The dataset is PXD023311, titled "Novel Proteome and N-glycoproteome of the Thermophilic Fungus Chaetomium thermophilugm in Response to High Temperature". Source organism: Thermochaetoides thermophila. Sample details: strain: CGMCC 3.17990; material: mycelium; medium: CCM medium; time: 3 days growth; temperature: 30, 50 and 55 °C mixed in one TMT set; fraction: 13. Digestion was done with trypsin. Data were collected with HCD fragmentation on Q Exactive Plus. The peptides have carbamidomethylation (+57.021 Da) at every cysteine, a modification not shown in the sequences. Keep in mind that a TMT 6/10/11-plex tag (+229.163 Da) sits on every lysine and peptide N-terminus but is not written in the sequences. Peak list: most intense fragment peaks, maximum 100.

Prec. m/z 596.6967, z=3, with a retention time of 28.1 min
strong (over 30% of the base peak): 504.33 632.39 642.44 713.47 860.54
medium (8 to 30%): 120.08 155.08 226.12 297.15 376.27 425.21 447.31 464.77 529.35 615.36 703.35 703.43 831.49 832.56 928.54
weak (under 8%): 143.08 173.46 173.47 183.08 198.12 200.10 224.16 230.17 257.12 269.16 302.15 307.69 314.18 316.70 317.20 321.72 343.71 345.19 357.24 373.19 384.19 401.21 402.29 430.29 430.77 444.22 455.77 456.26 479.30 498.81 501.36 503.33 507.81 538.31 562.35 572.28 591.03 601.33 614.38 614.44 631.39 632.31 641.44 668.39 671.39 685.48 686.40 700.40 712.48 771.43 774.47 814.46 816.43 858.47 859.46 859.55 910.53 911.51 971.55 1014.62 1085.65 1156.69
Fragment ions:
y(1) 376.27
y(2) 447.31
y(2)++ 224.16
y(3) 504.33
y(4) 632.39
y(4)++ 316.70
y(5) 703.43
y(6) 774.47
y(7) 831.49
y(8) 928.54
y(8)++ 464.77
y(9)++ 538.31
b(1) 317.20
b(2) 430.29
b(3) 529.35
b(4) 642.44
b(5) 713.47
b(6) 860.54
b(8) 1014.62
b(9) 1085.65
b(10) 1156.69
y(4)-H2O 614.38
y(4)-NH3 615.36
y(5)-NH3 686.40
y(5)-NH3++ 343.71
y(7)-NH3 814.46
y(8)-NH3 911.51
y(8)-NH3++ 456.26
y(12)-NH3++ 671.39
a(2) 402.29
a(3) 501.36
a(4) 614.44
a(5) 685.48
precursor-NH3+++ 591.03
int AA 143.08
int PG 155.08
int AQ 200.10
int PGA 226.12
int AQG 257.12
int PGAA 297.15
int FPG 302.15
int AFPG 373.19
int PGAAQ 425.21
immonium F 120.08
tag ion 230.17
First choice: SLVIAFPGAAQGAK [99%]
Elemental formula: C77[13C]8H140N18[15N]2O21; Precursor mass error: -1.6 ppm; Explained intensity: 85%; Bond coverage: 13 of 13; Source protein: Cytochrome b-c1 complex subunit 2, mitochondrial (CTHT_0007240, G0RYM7); Location: 270-283; Precursor neutral mass: 1787.068 Da; Stretches of unproven order: none